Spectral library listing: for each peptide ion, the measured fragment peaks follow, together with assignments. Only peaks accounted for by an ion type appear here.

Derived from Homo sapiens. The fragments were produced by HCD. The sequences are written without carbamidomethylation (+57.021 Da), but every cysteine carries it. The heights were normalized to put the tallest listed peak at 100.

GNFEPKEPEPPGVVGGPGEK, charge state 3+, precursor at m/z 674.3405
> 120.081 ... 8.0 <Imm-F>
> 129.103 ... 9.3 <y1-H2O>
> 130.087 ... 2.1 <y1-NH3>
> 147.114 ... 4.1 <y1>
> 155.082 ... 3.9 <int. PG>
> 172.072 ... 7.3 <b2>
> 209.093 ... 2.0 <int. EP-H2O>
> 226.156 ... 12.3 <int. PK>
> 227.105 ... 4.3 <int. EP>
> 249.126 ... 1.6 <int. FE-CO>
> 254.152 ... 5.1 <int. PGV>
> 258.146 ... 3.5 <y2-H2O>
> 276.158 ... 1.7 <y2>
> 277.120 ... 4.6 <int. FE>
> 319.143 ... 5.7 <b3>
> 337.188 ... 2.2 <int. EPK-H2O>
> 351.206 ... 4.0 <int. PPGV>
> 355.199 ... 8.7 <int. EPK>
> 430.233 ... 6.0 <y4>
> 431.160 ... 3.6 <b4-NH3>
> 448.747 ... 21.3 <y10^2>
> 450.275 ... 2.2 <int. PPGVV>
> 484.240 ... 1.6 <int. EPKE>
> 487.257 ... 6.1 <y5>
> 497.274 ... 100.0 <y11^2>
> 544.274 ... 22.1 <y6>
> 581.295 ... 18.7 <int. PKEPE>
> 643.342 ... 15.4 <y7>
> 678.353 ... 3.7 <int. PKEPEP>
> 742.422 ... 4.0 <y8>
> 784.370 ... 2.2 <b7-H2O>
> 787.416 ... 5.8 <y16^2>
> 799.428 ... 13.8 <y9>
> 802.375 ... 10.0 <b7>
> 896.485 ... 36.4 <y10>
> 993.542 ... 12.6 <y11>
> 1028.471 ... 31.6 <b9>
> 1219.653 ... 4.7 <y13>
Estimated probability: 0.99